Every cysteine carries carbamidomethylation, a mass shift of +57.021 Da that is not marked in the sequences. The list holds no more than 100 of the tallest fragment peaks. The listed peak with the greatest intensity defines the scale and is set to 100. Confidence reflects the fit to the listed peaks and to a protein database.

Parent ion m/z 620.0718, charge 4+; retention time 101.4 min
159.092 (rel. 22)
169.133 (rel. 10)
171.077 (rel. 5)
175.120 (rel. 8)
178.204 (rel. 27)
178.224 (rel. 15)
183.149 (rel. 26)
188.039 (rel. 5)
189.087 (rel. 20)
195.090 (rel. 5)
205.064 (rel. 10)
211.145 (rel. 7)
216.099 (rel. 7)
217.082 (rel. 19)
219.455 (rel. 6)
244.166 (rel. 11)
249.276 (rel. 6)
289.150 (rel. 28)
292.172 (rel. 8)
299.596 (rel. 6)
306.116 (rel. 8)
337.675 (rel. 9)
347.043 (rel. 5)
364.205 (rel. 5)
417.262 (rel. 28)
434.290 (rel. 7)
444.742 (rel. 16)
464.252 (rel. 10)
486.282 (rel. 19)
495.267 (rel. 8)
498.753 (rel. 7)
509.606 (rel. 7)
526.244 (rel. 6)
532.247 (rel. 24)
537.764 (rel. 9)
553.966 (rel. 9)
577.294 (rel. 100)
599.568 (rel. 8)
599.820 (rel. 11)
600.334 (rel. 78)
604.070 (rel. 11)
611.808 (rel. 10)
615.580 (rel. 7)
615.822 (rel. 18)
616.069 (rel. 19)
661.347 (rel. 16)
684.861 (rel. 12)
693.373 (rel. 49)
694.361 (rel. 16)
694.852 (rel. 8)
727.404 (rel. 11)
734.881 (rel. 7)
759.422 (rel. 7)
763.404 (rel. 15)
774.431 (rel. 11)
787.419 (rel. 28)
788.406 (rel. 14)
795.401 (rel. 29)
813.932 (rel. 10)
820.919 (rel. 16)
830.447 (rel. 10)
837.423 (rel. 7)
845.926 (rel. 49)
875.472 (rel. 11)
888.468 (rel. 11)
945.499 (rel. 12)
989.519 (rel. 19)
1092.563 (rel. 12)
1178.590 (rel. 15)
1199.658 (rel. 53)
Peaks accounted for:
m/z 175.12: y1
m/z 661.35: y5
m/z 774.43: y6
m/z 875.47: y7
m/z 989.52: y8
m/z 495.27: y8^2
m/z 1199.66: y10
m/z 600.33: y10^2
m/z 693.37: y11^2
m/z 795.40: y13^2
m/z 845.93: y14^2
m/z 417.26: b3
m/z 577.29: b4
m/z 289.15: b4^2
m/z 337.68: b5^2
m/z 888.47: b7
m/z 444.74: b7^2
m/z 945.50: b8
m/z 684.86: y11-NH3^2
m/z 763.40: y13-CH4SO^2
m/z 464.25: b8-H2O^2
m/z 537.76: b9-H2O^2
m/z 604.07: precursor-CH4SO^4
m/z 615.82: precursor-NH3^4
m/z 183.15: internal PL-CO
m/z 205.06: internal GM(ox)
m/z 211.15: internal PL
m/z 216.10: internal NT
m/z 159.09: immonium W
m/z 616.07: precursor-NH3^4 isotope
Possible peptides:
  RFICPLTGM(ox)WPINTLKCTPR: 0.99
Mods: oxidation on M9 | Elemental formula: C110H177N31O28S3 | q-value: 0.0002 | Observed mass: 2476.258 Da

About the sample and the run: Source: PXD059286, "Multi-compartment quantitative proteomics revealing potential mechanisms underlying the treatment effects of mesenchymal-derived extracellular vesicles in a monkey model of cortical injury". Sample: Macaca mulatta. Aged female rhesus monkeys received a cortical injury to the hand area of primary motor cortex and were given intravenous vehicle (PBS) or mesenchymal stromal cell-derived extracellular vesicles; brain tissue, CSF and plasma proteomes were profiled over time. These runs are depleted plasma collected 14 days after injury, before the second infusion, from six monkeys. Sample details: material: depleted plasma; health: cortical injury of primary motor cortex; time: 14 days after injury (before second infusion). Protein digestion was performed with trypsin. The fragmentation method was HCD, and the measurements were made on Orbitrap Fusion Lumos.